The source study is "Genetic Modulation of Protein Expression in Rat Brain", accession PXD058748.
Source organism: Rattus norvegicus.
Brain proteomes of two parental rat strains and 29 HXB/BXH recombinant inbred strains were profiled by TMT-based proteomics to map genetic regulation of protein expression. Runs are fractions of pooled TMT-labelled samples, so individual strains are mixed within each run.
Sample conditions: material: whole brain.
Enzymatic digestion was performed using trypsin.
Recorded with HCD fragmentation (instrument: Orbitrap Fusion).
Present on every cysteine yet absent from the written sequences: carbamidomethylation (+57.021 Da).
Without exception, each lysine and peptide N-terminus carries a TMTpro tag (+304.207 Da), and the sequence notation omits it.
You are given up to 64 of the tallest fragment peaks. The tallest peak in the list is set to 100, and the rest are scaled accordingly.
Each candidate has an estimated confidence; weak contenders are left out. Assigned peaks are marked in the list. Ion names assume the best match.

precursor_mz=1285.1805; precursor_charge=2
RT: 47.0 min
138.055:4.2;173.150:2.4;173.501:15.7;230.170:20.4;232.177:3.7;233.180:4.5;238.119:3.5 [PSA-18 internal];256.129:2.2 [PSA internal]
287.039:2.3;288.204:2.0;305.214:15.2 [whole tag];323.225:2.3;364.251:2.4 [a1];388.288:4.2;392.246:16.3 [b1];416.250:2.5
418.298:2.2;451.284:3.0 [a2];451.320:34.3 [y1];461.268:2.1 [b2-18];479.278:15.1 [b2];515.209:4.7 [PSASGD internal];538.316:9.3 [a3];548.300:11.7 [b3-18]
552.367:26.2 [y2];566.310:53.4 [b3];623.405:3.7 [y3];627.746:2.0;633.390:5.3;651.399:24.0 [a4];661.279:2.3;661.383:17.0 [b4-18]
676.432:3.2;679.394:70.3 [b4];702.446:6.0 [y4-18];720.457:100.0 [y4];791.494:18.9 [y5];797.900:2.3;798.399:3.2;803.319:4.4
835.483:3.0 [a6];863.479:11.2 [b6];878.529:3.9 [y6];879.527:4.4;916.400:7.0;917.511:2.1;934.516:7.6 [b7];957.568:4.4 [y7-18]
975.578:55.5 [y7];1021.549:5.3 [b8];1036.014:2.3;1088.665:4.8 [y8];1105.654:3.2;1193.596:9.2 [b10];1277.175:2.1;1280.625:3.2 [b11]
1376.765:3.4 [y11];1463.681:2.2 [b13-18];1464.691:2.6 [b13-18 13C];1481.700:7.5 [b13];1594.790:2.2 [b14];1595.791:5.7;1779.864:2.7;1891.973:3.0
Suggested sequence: SSSLPSASGDSSNLPSAPATK
Assignment confidence: 99%
Formula: C96[13C]14H183N25[15N]4O40
Monoisotopic mass: 2568.3528 Da
Matched intensity: 82%
Cleavages seen: 17 of 20
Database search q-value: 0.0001
Protein match: Enhancer trap locus 4 (Etl4, A0A8I6GEH8)
Neutral mass: 2568.346 Da